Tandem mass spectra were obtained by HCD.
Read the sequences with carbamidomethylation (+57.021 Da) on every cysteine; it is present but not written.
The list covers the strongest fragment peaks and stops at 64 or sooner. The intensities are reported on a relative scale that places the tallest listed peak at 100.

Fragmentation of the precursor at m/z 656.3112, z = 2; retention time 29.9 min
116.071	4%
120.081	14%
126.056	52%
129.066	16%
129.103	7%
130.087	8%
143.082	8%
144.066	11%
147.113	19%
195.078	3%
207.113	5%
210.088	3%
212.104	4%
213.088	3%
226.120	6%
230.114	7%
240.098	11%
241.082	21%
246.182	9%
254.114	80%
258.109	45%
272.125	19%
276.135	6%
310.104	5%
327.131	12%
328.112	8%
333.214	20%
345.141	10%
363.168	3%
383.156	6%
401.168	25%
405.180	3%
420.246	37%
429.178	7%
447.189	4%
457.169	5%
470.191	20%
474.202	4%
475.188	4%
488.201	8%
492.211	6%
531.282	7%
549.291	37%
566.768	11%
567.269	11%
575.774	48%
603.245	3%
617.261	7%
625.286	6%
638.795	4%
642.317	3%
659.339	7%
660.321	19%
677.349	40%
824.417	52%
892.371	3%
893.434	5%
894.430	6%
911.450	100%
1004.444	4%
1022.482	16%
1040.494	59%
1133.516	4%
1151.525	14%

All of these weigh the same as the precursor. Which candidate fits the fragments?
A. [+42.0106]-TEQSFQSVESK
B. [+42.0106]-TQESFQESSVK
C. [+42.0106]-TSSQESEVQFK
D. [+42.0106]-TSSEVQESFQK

Option: B; peptide: [+42.0106]-TQESFQESSVK. b and y ions matched: 8 for A, 14 for B, 2 for C and 2 for D.

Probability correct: 0.99
Annotation:
y8 911.450
b2-H2O 254.114
y9 1040.494
y7 824.417
y10-H2O²⁺ 575.774
int(QE) 258.109
y6 677.349
y5 549.291
y4 420.246
b3 401.168
b4-H2O 470.191
y3 333.214
b2 272.125
y1 147.113
y6-NH3 660.321
y9-H2O 1022.482
y10-NH3 1151.525
F immonium 120.081
int(QES-H2O) 327.131
int(QE-H2O) 240.098
b1 144.066
int(QES) 345.141
y2 246.182
y1-NH3 130.087
b4 488.201
int(QE-CO) 230.114
y1-H2O 129.103
y5-H2O 531.282
y6-H2O 659.339
b5-H2O 617.261
b3-H2O 383.156
int(FQ) 276.135
int(QESF) 492.211
y8-NH3 894.430
y8-H2O 893.434
a1 116.071
int(FQE) 405.180
int(SFQ) 363.168
b7 892.371